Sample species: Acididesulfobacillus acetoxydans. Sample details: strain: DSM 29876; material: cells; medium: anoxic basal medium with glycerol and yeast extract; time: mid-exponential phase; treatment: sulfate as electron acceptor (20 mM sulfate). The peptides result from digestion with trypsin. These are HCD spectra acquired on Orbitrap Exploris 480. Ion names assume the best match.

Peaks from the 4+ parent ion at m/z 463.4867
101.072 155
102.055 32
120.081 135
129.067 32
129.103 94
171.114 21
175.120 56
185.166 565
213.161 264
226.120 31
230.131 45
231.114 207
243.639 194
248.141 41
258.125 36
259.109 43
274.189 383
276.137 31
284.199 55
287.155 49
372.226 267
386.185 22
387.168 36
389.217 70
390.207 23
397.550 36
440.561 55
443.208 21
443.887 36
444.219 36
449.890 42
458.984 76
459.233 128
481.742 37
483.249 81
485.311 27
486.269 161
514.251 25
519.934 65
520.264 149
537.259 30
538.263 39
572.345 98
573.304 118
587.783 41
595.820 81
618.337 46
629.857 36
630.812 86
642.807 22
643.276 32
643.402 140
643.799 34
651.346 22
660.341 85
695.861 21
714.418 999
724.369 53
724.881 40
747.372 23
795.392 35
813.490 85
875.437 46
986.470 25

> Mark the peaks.
175.120: y(1)
274.189: y(2)
389.217: y(3)
486.269: y(4)
243.639: y(4)^2+
573.304: y(5)
287.155: y(5)^2+
595.820: y(10)^2+
397.550: y(10)^3+
660.341: y(11)^2+
440.561: y(11)^3+
695.861: y(12)^2+
724.369: y(13)^2+
483.249: y(13)^3+
276.137: b(2)
258.125: b(2)-H2O
259.109: b(2)-NH3
386.185: b(3)-H2O
387.168: b(3)-NH3
443.208: b(4)-H2O
630.812: b(11)-H2O^2+
101.072: a(1)
248.141: a(2)
458.984: precursor-H2O^4+
459.233: precursor-NH3^4+
102.055: Imm-E
120.081: Imm-F

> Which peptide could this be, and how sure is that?
QFQGAEFREGKSPDVR [0.99]
Probable second peptide in the scan: LVAASLPQK, 2+, precursor 463.79. Ions: b(2) 213.161, b(3) 284.199, y(3) 372.226, y(4) 485.311, y(5) 572.345, y(7) 714.418, y(8) 813.490